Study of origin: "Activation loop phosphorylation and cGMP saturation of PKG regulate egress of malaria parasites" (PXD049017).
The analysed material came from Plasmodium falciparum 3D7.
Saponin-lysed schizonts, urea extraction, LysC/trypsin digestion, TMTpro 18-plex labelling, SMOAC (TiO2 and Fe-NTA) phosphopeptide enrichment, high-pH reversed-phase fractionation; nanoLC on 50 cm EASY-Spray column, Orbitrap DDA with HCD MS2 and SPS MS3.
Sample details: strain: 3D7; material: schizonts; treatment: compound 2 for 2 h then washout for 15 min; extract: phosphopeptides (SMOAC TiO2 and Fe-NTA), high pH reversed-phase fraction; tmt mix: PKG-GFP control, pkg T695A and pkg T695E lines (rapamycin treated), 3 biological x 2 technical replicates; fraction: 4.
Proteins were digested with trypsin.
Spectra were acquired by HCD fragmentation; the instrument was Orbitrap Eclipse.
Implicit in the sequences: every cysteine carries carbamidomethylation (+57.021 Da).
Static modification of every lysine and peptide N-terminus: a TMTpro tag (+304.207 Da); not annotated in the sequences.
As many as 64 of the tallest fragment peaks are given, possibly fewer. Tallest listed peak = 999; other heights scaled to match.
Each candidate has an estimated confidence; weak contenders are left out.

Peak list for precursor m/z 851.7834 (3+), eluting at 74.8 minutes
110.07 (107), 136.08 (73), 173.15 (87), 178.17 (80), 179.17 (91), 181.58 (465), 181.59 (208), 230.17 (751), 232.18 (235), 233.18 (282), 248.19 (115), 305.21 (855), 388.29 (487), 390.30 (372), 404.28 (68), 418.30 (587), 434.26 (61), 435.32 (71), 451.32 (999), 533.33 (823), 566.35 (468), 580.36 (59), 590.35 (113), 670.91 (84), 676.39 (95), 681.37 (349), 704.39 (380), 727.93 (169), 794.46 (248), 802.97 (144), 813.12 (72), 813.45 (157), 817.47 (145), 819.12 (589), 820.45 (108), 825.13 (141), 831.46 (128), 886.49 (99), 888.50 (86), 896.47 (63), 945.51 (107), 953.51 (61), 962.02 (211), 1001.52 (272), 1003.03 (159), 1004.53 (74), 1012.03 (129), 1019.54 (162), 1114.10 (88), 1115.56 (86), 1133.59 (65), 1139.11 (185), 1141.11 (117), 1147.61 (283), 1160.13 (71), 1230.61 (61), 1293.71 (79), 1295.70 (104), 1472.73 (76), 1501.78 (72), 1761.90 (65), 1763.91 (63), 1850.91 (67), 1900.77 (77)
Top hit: IDGNIS(+79.97)DNNKIDDK
Probability correct: 99%
Chemical formula: C87[13C]21H181N22[15N]6O39P; Calculated monoisotopic mass: 2552.3305 Da; Error: -0.8 ppm; Share of listed intensity explained: 57%; Bond coverage: 11 of 13; Source protein: Histone-lysine N-methyltransferase, H3 lysine-4 specific (PF3D7_1221000, Q8I5K3); Measured neutral mass: 2552.328 Da; Residues whose order the peaks leave open: S6-D7, N9-K10
Peak labels: y1 451.32, y2 566.35, y3 681.37, y4 794.46, y6²⁺ 670.91, y7²⁺ 727.93, b1 418.30, b2 533.33, b3 590.35, b4 704.39, b5 817.47, y12-H3PO4²⁺ 962.02, y13-H3PO4²⁺ 1019.54, b6-H3PO4 886.49, b7-H3PO4 1001.52, b8-H3PO4 1115.56, b10-H3PO4²⁺ 831.46, b12-H3PO4²⁺ 945.51, b13-H3PO4²⁺ 1003.03, a1 390.30, a4 676.39, precursor-H3PO4³⁺ 819.12, intact tag 305.21